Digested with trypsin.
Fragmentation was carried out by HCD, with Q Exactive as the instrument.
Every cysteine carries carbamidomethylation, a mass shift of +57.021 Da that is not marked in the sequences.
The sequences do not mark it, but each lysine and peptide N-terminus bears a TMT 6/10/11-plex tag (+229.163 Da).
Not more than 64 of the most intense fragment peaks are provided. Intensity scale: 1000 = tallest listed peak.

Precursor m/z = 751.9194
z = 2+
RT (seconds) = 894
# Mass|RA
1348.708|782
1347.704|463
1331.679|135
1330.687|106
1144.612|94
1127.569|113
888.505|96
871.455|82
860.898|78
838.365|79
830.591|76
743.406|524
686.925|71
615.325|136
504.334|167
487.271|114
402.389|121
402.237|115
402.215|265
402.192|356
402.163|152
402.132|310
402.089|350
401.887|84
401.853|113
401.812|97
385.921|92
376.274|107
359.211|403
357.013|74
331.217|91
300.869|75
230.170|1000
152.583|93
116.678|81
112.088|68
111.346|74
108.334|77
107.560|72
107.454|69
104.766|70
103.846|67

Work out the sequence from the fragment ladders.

Neutral precursor mass: 1501.824 Da, from m/z 751.9194 at charge 2+.

y ions: C-terminus first, starting mass water plus a proton (19.018):
y1 376.274: +357.256 = K(+229.16)
y2 504.334: +128.060 = Q
y ion 888.505: +384.171 = a gap, not read here
y ion 1144.612: +256.107 = tentatively Q + Q
MH+ exceeds the last y ion by 358.22, corresponding to E with the terminal +229.16

Here is the b series, read from the N-terminus and starting from a proton (1.007):
b1 359.211: +358.204 = E with the terminal +229.16
b2 487.271: +128.060 = Q
b3 615.325: +128.054 = Q
b5 871.455: +256.130 = tentatively Q + Q
b7 1127.569: +256.114 = tentatively Q + Q
From the last b ion up to MH+ less water: 357.25 = K(+229.16)

Between the cleavages of b 871.455 and y 504.334, by the precursor mass: 128.05 = Q

What the steps support is EQQ<gap 256.130>QQK; they leave the rest open.

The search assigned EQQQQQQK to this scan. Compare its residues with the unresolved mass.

Gap 256.130 -> QQ (256.117)
Calculated mass 1501.825 Da; observed 1501.824 Da.

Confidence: 0.99
Annotation: 230.170: whole tag, 331.217: a_1, 359.211: b_1, 376.274: y_1, 487.271: b_2, 504.334: y_2, 615.325: b_3, 743.406: parent-NH3 2+, 871.455: b_5, 888.505: y_5, 1127.569: b_7, 1144.612: y_7